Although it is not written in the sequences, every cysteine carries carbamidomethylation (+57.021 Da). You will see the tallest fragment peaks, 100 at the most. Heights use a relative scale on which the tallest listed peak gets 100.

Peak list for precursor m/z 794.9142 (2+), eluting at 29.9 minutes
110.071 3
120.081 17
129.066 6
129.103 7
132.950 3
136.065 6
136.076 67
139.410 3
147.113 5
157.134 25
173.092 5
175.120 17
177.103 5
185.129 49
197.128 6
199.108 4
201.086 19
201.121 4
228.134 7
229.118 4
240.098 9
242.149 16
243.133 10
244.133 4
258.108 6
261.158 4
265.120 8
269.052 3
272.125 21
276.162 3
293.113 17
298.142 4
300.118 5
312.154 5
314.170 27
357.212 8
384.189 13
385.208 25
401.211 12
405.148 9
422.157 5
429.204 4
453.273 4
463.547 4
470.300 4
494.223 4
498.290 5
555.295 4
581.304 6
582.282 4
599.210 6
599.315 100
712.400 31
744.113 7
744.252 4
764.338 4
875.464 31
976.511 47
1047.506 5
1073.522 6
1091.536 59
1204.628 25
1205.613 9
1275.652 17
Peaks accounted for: 175.120 is y1+ +R; 1091.536 is y9+; 1204.628 is y10+ +L; 1275.652 is y11+ +A; 243.133 is b2+ +LE; 314.170 is b3+ +A; 385.208 is b4+ +A; 498.290 is b5+ +L; 1073.522 is y9-H2O+; 357.212 is a4+; 470.300 is a5+; 272.125 is internal EAA
ID: LEAALQQAKQDM(+15.99)AR, long shot
Observed mass: 1587.814 Da

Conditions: Proteins were subjected to digestion with trypsin. Instrument: Q Exactive HF, HCD.